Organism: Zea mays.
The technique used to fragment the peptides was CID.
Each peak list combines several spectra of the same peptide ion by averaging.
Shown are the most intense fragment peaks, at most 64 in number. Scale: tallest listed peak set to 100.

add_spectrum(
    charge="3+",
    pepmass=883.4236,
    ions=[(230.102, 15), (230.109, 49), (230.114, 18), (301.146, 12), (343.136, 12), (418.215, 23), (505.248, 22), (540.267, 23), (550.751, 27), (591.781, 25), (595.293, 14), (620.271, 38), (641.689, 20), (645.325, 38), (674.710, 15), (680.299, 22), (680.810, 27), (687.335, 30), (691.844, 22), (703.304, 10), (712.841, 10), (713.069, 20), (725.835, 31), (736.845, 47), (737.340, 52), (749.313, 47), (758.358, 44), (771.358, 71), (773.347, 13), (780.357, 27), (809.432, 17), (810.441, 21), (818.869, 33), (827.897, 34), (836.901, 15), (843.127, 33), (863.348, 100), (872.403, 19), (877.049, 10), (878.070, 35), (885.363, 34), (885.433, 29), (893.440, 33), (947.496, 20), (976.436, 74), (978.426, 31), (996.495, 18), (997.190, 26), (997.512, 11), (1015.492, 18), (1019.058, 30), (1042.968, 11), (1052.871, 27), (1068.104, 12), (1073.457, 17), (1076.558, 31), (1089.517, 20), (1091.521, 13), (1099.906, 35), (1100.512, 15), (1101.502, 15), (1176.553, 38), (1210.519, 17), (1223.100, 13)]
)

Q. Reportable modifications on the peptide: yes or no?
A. Yes. Modification entry: carbamidomethylation on C12.

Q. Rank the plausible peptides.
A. FHPNVYPSGTVC(cam)LSILNEDSGWR [high, 99%]

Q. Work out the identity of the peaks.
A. 418.215 = y3; 505.248 = y4; 550.751 = b10++; 591.781 = b11-NH3++; 595.293 = b5; 620.271 = y5; 645.325 = y11++; 680.299 = b12++; 680.810 = b12++ 13C; 736.845 = b13++; 737.340 = b13++ 13C; 749.313 = y6; 758.358 = b6; 771.358 = b14-H2O++; 780.357 = b14++; 827.897 = b15-H2O++; 836.901 = b15++; 863.348 = y7; 893.440 = b16++; 976.436 = y8; 1089.517 = y9; 1100.512 = b10; 1101.502 = b10 13C; 1176.553 = y10